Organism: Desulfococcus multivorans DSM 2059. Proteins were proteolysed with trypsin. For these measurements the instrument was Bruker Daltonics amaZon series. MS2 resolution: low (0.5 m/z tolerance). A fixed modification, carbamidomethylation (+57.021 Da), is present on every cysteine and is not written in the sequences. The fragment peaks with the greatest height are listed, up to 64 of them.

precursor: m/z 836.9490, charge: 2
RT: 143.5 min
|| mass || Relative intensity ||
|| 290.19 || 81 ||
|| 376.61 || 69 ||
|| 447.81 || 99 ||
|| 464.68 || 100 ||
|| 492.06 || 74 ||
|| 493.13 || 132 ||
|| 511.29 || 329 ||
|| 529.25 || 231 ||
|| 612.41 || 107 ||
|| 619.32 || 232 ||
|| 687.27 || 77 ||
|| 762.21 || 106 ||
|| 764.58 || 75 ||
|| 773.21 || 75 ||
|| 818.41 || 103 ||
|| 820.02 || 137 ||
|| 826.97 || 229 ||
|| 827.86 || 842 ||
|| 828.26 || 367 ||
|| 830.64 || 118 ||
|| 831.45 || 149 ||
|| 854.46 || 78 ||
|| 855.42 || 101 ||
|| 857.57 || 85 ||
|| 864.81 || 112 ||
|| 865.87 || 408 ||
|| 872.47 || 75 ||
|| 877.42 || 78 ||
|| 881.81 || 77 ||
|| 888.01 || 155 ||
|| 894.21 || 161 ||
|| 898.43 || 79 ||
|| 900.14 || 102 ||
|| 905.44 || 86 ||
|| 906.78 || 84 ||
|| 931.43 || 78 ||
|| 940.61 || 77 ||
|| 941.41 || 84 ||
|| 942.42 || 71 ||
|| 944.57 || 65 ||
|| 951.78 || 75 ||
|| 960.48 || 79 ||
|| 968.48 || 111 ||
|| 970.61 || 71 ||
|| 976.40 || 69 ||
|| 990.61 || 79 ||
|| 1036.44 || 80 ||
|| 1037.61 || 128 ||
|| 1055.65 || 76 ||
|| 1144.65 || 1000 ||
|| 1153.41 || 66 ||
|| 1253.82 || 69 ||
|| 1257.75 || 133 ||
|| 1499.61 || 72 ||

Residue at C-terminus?
Arginine [R].

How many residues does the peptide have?
16 residues in total.

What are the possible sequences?
AGTVSLPSEVLSEIDR
Estimated confidence: almost certain

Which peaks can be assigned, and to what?
mz,ion
290.19,y2
511.29,b6-H2O
529.25,b6
619.32,y5
773.21,y14++
827.86,precursor-H2O++
831.45,y7
941.41,b10
960.48,y8
1036.44,b11-H2O
1144.65,y10
1257.75,y11

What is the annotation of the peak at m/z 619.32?
m/z 619.32: y5, the last 5 residues (SEIDR), charge 1+.

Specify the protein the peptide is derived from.
NADP-dependent oxidoreductase domain containing protein (dsmv_1321, S7U2V1), residues 286 to 301.